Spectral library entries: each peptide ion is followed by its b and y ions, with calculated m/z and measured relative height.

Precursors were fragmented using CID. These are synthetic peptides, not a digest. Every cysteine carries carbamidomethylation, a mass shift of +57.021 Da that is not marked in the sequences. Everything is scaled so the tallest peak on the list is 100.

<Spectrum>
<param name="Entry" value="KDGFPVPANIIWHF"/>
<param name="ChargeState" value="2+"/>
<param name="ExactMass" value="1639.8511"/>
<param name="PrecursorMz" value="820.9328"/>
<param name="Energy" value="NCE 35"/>
<moz>997.525 1193.647 738.393 1338.720 644.340 1152.641 812.430 303.145 489.224 1039.557 448.219 1397.736 715.393 602.309 244.129 1512.763 597.327 669.864 1096.594 499.266 926.473 670.861 1340.715 900.473 520.282 829.436 545.272 741.393 301.151 576.824 756.885 699.372 371.200 1475.779 450.740 548.801</moz>
<h>100 86 72 56 56 46 36 20 20 16 14 11 10 9 8 8 5 5 4 4 4 4 3 3 2 2 2 2 2 1 1 1 1 1 1 1</h>
<ion>"y8" "y10" "b13++" "b12" "b6" "b11" "b8" "y2" "y3" "b10" "b4" "y12" "y5" "y4" "b2" "y13" "y10++" "b12++" "y9" "y8++" "b9" "y11++" "y11" "y7" "b10++" "y6" "b5" "b7" "b3" "b11++" "y13++" "y12++" "b7++" "b13" "y7++" "y9++"</ion>
</Spectrum>

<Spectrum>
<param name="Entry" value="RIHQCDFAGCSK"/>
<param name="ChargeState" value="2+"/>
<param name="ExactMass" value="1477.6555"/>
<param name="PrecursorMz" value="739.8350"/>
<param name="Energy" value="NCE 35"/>
<moz>810.368 669.302 1028.473 451.197 1085.495 957.436 522.234 535.310 543.251 514.740 944.360 666.782 695.341 407.251 1245.525 623.266 479.222 405.687 394.175 1072.419 1209.478 784.329 234.145 270.192 605.242 661.784 1332.557 1322.562 335.155</moz>
<h>100 83 38 27 25 23 17 16 15 15 14 13 12 12 11 11 10 10 9 9 8 8 6 5 4 3 3 2 1</h>
<ion>"b6" "y6" "b8" "y4" "b9" "b7" "y5" "b4" "b9++" "b8++" "y8" "b11++" "b5" "b3" "b10" "b10++" "b7++" "b6++" "y3" "y9" "y10" "y7" "y2" "b2" "y10++" "y11++" "b11" "y11" "y6++"</ion>
</Spectrum>

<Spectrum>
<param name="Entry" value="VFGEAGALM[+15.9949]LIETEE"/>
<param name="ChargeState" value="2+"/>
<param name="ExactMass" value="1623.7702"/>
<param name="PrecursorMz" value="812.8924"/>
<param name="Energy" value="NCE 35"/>
<moz>1118.591 507.193 1247.634 892.423 1005.507 745.388 733.361 880.397 993.481 632.304 1348.682 620.277 378.151 1121.539 1192.577 433.208 1477.724 504.245 277.103 561.267 1064.518 1378.641 304.166 247.144 1321.619</moz>
<h>100 34 26 18 17 16 16 15 12 11 9 9 8 6 6 5 4 4 3 2 2 1 1 1 1</h>
<ion>"b11" "y4" "b12" "b9" "b10" "b8" "y6" "y7" "y8" "b7" "b13" "y5" "y3" "y10" "y11" "b4" "b14" "b5" "y2" "b6" "y9" "y13" "b3" "b2" "y12"</ion>
</Spectrum>

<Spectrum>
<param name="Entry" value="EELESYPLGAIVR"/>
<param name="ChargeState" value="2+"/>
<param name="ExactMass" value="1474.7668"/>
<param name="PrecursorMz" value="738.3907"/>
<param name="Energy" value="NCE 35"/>
<moz>725.467 975.562 888.530 1104.605 515.330 609.348 751.314 387.271 1217.689 501.219 588.251 372.177 1089.510 259.092 274.187 458.309 628.414 961.451 1202.594 1301.662 1018.473 363.237 673.869 848.367 444.769 488.285</moz>
<h>100 32 25 12 10 9 8 7 5 4 3 3 3 3 3 3 2 2 2 1 1 1 1 1 1 1</h>
<ion>"y7" "y9" "y8" "y10" "y5" "y11++" "b6" "y3" "y11" "b4" "b5" "b3" "b10" "b2" "y2" "y4" "y6" "b8" "b11" "b12" "b9" "y7++" "y12++" "b7" "y8++" "y9++"</ion>
</Spectrum>